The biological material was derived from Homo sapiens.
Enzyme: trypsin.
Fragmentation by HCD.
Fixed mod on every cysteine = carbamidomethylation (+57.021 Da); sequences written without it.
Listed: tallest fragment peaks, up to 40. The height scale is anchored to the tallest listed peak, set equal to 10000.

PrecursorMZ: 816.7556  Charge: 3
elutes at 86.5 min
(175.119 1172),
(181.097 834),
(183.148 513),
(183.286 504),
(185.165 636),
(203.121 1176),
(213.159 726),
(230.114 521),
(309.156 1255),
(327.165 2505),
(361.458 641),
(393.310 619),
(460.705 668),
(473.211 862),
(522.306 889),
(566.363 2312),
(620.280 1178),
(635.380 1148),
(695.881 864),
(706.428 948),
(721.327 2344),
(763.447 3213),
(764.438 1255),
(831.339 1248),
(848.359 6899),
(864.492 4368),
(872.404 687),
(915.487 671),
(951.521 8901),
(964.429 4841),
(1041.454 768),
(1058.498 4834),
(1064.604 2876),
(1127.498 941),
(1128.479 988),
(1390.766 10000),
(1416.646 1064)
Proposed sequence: MVDKEMNPLPTQLSTGAISFLR (very high)
Modifications: none
Formula: C107H178N28O33S2
Calculated monoisotopic mass: 2447.2553 Da
Precursor error: -4.2 ppm
Bond coverage: 11 of 21
Protein match: Hormonally up-regulated neu tumor-associated kinase (HUNK, P57058)
Organism: Homo sapiens
Measured neutral mass: 2447.245 Da
Order not fixed by the main ion series: M1-N7, P10-Q12, S19-L21
Explained peaks: 175.119 -> y1, 203.121 -> a2, 230.114 -> int TQ, 309.156 -> int PTQ-H2O, 327.165 -> int PTQ, 473.211 -> b8 2+, 522.306 -> y4, 620.280 -> b11-NH3 2+, 635.380 -> y5, 695.881 -> y13 2+, 706.428 -> y6, 763.447 -> y7, 831.339 -> b7-NH3, 848.359 -> b7, 864.492 -> y8, 951.521 -> y9, 1041.454 -> b9-NH3, 1058.498 -> b9, 1064.604 -> y10, 1390.766 -> y13